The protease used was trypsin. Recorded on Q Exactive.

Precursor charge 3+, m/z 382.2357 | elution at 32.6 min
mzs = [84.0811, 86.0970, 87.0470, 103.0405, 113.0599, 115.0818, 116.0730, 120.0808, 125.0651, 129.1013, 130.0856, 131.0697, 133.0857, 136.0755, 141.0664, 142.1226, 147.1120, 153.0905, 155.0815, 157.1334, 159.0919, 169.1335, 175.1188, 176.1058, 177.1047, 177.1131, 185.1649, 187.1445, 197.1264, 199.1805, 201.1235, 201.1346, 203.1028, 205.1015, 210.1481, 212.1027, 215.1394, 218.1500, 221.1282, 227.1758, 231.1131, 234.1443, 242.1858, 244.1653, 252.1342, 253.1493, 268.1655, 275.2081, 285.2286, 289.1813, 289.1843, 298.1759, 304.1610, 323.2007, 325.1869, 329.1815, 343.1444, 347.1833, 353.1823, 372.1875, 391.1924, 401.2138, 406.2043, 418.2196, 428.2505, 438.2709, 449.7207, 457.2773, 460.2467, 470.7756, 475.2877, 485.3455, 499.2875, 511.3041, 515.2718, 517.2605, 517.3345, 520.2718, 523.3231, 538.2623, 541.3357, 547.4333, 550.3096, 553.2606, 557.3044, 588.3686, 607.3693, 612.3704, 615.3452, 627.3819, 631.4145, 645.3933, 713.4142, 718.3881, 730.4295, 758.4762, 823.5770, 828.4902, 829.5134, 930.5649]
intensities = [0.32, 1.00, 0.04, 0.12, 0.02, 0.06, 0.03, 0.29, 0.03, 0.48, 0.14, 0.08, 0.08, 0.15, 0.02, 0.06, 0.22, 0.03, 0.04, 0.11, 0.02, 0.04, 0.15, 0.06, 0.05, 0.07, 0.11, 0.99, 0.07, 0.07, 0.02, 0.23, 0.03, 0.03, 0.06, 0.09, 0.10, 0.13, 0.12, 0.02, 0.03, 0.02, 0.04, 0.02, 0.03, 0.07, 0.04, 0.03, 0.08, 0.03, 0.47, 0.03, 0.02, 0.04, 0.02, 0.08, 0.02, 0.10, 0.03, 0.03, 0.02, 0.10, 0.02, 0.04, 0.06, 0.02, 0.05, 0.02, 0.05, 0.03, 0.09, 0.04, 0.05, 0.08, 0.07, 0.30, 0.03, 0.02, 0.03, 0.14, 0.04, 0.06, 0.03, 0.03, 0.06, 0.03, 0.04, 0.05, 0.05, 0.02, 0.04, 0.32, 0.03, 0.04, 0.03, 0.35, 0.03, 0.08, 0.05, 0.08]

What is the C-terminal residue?
K, that is, lysine.

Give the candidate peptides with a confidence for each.
TLTALGLKEAK, probability 0.99

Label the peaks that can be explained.
immonium K-NH3 at 84.0811; immonium L/I at 86.0970; y1-H2O at 129.1013; y1-NH3 at 130.0856; y1 at 147.1120; a2 at 187.1445; b2-H2O at 197.1264; y2-NH3 at 201.1235; b2 at 215.1394; y2 at 218.1500; b3-H2O at 298.1759; y6(2+) at 323.2007; y3-H2O at 329.1815; internal-GLKE at 428.2505; y4-H2O at 457.2773; y4 at 475.2877; y5 at 588.3686; y6-H2O at 627.3819; y6 at 645.3933; y7 at 758.4762; y8 at 829.5134; y9 at 930.5649

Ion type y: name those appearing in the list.
y1, y2, y4, y5, y6, y7, y8 and y9.

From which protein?
Ribosomal protein L7/L12 C-terminal domain-containing protein (LOC112277694, A0A7I4ERS9, Physcomitrium patens), residues 194 to 204 (other genes whose proteins hold it: 1).

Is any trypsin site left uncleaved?
1 found, after K8.

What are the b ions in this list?
b2.